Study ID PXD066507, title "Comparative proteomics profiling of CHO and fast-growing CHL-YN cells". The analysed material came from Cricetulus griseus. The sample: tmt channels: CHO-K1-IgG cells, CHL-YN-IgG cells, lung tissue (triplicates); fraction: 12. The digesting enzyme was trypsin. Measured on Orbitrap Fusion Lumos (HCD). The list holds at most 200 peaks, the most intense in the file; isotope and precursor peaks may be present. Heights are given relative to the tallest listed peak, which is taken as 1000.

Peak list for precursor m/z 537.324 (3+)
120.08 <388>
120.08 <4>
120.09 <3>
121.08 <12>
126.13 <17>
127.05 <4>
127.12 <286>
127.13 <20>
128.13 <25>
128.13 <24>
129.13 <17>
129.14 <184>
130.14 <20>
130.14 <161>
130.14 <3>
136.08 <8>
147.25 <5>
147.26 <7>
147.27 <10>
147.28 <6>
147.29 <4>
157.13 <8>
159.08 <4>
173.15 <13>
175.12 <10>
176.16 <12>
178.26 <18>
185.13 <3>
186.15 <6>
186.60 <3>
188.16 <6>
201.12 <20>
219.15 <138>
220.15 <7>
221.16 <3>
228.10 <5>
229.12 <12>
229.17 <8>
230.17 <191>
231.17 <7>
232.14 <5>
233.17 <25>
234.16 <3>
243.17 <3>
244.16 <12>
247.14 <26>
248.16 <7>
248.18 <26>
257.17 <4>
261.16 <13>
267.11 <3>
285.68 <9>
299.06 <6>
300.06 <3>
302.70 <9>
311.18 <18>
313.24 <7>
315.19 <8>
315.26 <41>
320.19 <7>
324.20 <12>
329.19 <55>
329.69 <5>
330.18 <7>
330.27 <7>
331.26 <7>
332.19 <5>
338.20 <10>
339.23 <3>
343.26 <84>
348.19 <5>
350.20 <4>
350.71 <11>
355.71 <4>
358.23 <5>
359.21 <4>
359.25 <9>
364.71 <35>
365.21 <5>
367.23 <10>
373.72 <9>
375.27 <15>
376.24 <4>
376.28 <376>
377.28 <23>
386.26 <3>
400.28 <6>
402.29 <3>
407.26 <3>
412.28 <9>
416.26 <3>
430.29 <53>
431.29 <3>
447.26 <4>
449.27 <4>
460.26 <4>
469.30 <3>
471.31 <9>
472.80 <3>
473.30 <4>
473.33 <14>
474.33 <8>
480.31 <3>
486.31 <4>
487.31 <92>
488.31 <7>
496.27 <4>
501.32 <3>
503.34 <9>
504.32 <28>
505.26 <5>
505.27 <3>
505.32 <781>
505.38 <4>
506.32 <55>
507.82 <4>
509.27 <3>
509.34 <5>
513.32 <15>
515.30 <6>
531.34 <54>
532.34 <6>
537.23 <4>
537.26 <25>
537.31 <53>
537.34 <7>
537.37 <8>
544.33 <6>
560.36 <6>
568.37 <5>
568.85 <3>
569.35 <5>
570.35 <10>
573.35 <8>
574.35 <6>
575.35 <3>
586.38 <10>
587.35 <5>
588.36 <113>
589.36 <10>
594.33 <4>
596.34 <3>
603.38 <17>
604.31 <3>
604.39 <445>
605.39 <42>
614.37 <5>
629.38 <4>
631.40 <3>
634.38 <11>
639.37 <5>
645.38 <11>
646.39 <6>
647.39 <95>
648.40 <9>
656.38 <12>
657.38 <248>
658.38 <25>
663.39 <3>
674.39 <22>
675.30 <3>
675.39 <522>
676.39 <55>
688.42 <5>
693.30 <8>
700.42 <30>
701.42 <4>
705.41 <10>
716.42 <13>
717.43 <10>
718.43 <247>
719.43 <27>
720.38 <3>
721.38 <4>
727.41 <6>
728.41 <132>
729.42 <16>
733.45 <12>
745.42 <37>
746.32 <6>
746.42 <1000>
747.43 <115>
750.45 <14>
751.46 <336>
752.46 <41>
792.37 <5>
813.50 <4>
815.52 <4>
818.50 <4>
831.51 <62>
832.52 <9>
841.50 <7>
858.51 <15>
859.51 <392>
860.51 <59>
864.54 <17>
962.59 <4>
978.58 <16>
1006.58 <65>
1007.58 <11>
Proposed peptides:
  [TMT6plex]-ISTGSAIFVEK[TMT6plex] (prob. 99%)
Elemental formula: C68[13C]8H126N14[15N]2O21; Matched intensity: 88%; Measured neutral mass: 1608.950 Da
Matched peaks: 746.42: b6, 505.32: y2, 675.39: b5, 604.39: y3, 859.51: b7, 120.08: imm F, 376.28: y1, 751.46: y4, 127.12: reporter, 657.38: b5-H2O, 718.43: a6, 230.17: cleaved tag, 129.14: reporter, 130.14: reporter, 219.15: int. FV-CO, 728.41: b6-H2O, 747.43: b6 M+1, 588.36: b4, 647.39: a5, 487.31: y2-H2O, 343.26: b1, 1006.58: b8, 831.51: a7, 860.51: b7 M+1, 506.32: y2 M+1, 676.39: b5 M+1, 531.34: b3, 430.29: b2, 605.39: y3 M+1, 752.46: y4 M+1, 315.26: a1, 719.43: a6 M+1, 247.14: int. FV, 233.17: int. IF-CO, 128.13: reporter, 658.38: b5-H2O M+1, 128.13: reporter, 377.28: y1 M+1, 201.12: int. VE-CO, 130.14: reporter, 127.13: reporter, 126.13: reporter, 129.13: reporter, 864.54: y5, 978.58: a8, 729.42: b6-H2O M+1, 513.32: b3-H2O, 261.16: int. IF, 229.12: int. VE, 733.45: y4-H2O, 244.16: y2-H2O++, 121.08: imm F M+1, 1007.58: b8 M+1, 570.35: b4-H2O, 589.36: b4 M+1, 367.23: y4-H2O++, 586.38: y3-H2O, 503.34: a3, 412.28: b2-H2O, 648.40: a5 M+1, 302.70: y3++, 832.52: a7 M+1, 359.25: y1-NH3, 157.13: int. AI-CO, 220.15: int. FV-CO M+1, 841.50: b7-H2O, 488.31: y2-H2O M+1, 231.17: cleaved tag M+1, 560.36: a4, 532.34: b3 M+1, 159.08: int. TG, 185.13: int. AI, 431.29: b2 M+1, 402.29: a2, 130.14: reporter